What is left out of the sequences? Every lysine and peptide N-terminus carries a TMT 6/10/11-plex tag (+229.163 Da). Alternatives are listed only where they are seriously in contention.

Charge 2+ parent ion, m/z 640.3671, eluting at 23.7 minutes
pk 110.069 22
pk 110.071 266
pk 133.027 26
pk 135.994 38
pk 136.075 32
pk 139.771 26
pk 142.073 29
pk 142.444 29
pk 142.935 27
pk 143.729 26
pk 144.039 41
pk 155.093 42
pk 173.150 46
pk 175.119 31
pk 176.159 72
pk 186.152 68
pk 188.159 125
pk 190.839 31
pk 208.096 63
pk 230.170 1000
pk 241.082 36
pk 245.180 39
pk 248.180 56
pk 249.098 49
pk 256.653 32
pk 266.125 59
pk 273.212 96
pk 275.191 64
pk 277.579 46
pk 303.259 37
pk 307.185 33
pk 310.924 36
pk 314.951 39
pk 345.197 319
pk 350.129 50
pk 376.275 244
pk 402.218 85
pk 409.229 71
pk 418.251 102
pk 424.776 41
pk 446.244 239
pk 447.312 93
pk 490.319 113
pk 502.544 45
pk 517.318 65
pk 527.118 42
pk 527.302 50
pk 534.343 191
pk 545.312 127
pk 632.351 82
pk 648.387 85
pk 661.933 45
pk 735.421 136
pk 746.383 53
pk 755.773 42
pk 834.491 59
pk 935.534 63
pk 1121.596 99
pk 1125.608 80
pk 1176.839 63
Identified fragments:
mz,ion
376.275,y1 +K
447.312,y2 +A
534.343,y3 +S
648.387,y4 +N
735.421,y5 +S
834.491,y6 +V
935.534,y7 +T
345.197,b1 +D
446.244,b2 +T
545.312,b3 +V
632.351,b4 +S
746.383,b5 +N
527.302,b3-H2O
418.251,a2
517.318,a3
230.170,cleaved tag
Assignment: DTVSNSAK, almost certain, 99%
Precursor error: +0.9 ppm; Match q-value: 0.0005; Protein: Seed biotin-containing protein SBP65 (KIW84_057599, A0A9D4X1H4); Position in protein: 227-234; Observed mass: 1278.720 Da

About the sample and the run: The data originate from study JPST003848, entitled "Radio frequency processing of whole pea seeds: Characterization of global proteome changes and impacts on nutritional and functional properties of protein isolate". Species: Lathyrus oleraceus subsp. oleraceus. Sample conditions: material: seed protein isolate. Protein cleavage by trypsin. Acquisition: HCD on Q Exactive.